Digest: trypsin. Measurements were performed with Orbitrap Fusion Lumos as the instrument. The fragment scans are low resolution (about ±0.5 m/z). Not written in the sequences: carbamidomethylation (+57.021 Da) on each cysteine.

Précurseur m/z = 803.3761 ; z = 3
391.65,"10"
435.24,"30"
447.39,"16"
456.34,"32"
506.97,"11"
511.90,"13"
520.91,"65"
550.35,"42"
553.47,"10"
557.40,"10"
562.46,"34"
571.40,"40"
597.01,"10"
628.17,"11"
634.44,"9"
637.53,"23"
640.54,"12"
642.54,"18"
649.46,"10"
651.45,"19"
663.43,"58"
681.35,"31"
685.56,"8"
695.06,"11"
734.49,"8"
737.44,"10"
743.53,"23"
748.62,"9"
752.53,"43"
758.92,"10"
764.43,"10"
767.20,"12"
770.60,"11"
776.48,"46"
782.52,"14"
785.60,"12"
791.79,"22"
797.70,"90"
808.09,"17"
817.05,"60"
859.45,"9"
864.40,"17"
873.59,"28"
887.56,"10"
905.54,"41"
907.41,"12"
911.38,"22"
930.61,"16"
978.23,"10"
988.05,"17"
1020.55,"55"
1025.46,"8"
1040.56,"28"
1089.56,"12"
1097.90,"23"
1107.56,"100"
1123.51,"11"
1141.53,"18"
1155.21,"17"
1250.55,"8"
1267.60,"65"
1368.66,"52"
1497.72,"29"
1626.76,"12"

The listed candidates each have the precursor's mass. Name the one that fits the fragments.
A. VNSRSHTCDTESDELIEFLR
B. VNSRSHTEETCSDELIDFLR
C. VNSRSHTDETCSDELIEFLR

B.

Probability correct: 99%
Explained peaks:
b7++	391.65
y3+	435.24
b8++	456.34
b9++	520.91
y4+	550.35
b10-H2O++	562.46
b10++	571.40
y10++	634.44
b11-H2O++	642.54
b11++ or y16+++	651.45
y5+	663.43
b6+	681.35
b12++	695.06
b13-H2O++	743.53
b13++	752.53
b7-H2O+	764.43
y19+++	770.60
y6+	776.48
b7+	782.52
precursor-H2O+++	797.70
b14++	817.05
y14++ or b15-H2O++	864.40
b15++	873.59
y7-H2O+	887.56
y7+	905.54
b8+	911.38
y8+	1020.55
b9+	1040.56
y18++	1097.90
y9+	1107.56
b10-H2O+	1123.51
b10+	1141.53
y19++	1155.21
y10-NH3+	1250.55
y10+	1267.60
y11+	1368.66
y12+	1497.72
y13+	1626.76